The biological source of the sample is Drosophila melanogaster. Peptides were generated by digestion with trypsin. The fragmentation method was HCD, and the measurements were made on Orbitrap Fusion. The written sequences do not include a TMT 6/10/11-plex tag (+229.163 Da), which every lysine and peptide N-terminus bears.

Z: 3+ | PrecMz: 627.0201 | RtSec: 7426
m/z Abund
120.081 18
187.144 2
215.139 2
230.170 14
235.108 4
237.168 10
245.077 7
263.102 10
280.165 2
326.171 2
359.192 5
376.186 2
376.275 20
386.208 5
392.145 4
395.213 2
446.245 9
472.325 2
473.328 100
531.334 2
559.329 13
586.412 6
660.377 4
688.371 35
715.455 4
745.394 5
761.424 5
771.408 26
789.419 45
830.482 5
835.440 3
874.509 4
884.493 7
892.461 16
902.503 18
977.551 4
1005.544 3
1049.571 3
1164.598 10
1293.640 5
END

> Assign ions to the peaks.
y1 +K	376.275
y2 +P	473.328
y2²⁺	237.168
y3 +L	586.412
y4 +E	715.455
y5 +D	830.482
y6 +F	977.551
b2 +SE	446.245
b3 +L	559.329
b4 +E	688.371
b5 +T	789.419
b6 +I	902.503
b7 +F	1049.571
b8 +D	1164.598
b9 +E	1293.640
b5-H2O	771.408
b6-H2O	884.493
a3	531.334
a4	660.377
a5	761.424
a6	874.509
int. TI-CO	187.144
int. TI	215.139
int. FD-CO	235.108
int. DE	245.077
int. FD	263.102
int. IFD	376.186
int. FDE	392.145
imm F	120.081
tag ion	230.170

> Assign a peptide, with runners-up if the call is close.
SELETIFDELPK (confidence 0.99)

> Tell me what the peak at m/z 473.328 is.
m/z 473.328 is y2: the last 2 residues (PK), charge 1+.

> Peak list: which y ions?
y1, y2, y3, y4, y5 and y6.

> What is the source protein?
Uncharacterized protein, isoform B (EP(2)2054, A1Z9K0), residues 1113 to 1124 (other genes whose proteins hold it: 2).